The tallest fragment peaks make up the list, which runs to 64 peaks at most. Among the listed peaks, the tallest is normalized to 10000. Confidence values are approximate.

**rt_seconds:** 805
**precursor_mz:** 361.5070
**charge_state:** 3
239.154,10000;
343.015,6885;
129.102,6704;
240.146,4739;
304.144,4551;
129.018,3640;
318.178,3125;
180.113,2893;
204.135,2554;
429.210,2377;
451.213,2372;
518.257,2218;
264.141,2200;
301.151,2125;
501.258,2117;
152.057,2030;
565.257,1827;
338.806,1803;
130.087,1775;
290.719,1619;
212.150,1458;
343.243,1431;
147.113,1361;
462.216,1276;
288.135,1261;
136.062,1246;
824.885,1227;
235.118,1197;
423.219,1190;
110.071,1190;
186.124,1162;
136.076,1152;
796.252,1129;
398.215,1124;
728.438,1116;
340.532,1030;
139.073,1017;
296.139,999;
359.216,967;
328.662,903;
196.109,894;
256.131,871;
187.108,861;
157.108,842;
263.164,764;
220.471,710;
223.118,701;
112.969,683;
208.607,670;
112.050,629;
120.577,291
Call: RM[Oxidation]FNAENGK
Certainty: 0.99
Modifications: oxidation on M2
Monoisotopic mass: 1081.4975 Da
Precursor error: +1.6 ppm
Bond coverage: 6 of 8
Protein match: Transaldolase (TALDO1, P37837)
Protein positions: 329-337
Protein's organism: Homo sapiens
Precursor neutral mass: 1081.499 Da
Order taken from the database: R1-M2, A5-E6
Marked peaks: y1-H2O (129.102), y1-NH3 (130.087), y1 (147.113), y2-H2O (186.124), y2-NH3 (187.108), y2 (204.135), b2-CH4SO (240.146), y3-NH3 (301.151), b2 (304.144), y3 (318.178), a3 (423.219), y4-H2O (429.210), b3 (451.213), b4-CH4SO (501.258), y5 (518.257), b4 (565.257)

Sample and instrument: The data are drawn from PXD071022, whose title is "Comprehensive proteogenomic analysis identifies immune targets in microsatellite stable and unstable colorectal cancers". The sample was prepared from Homo sapiens. The peptides were measured without protease digestion. Instrument: Orbitrap Ascend.